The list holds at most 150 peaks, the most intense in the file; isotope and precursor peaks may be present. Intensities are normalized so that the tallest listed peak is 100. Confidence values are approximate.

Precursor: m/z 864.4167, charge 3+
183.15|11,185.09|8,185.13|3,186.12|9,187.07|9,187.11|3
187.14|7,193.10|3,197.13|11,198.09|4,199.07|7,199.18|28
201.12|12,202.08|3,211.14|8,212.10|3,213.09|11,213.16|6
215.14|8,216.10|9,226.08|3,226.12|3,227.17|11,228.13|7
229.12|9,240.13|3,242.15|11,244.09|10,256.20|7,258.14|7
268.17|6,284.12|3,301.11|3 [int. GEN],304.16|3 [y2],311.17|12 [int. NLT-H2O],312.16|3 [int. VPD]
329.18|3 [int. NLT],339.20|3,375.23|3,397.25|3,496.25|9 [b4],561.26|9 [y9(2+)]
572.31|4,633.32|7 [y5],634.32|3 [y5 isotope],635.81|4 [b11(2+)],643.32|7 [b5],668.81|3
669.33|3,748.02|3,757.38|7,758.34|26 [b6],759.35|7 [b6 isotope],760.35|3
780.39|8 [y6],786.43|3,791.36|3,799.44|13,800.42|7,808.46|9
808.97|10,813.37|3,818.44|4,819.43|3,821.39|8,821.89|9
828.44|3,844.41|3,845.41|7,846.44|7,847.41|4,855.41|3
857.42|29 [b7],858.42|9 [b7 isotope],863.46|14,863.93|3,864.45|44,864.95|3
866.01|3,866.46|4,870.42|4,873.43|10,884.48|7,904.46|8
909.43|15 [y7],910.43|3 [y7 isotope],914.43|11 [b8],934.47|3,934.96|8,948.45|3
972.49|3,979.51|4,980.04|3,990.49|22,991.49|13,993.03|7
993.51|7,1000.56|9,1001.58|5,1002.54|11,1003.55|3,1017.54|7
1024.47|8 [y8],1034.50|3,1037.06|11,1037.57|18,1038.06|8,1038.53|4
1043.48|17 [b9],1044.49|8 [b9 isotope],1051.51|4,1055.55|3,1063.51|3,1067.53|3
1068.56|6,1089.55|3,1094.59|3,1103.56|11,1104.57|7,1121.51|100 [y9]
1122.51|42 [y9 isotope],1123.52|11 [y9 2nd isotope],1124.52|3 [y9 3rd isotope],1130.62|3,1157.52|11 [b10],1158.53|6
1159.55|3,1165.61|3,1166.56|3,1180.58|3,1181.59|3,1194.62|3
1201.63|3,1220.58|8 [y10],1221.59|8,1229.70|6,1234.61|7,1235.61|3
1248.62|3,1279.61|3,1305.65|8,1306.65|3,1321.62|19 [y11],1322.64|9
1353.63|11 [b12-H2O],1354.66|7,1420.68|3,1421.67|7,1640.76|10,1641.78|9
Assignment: [+57.0215]-HSTIFDVGENLTVPDEFTVEER (0.35); else H[+57.0215]STIFDVGENLTVPDEFTVEER (0.35)
Measured neutral mass: 2590.228 Da

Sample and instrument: The sample was taken from Mus musculus. Conditions of this sample: genotype: wild type. Protein digestion was performed with trypsin. MS/MS on Q Exactive Plus, fragmentation by HCD.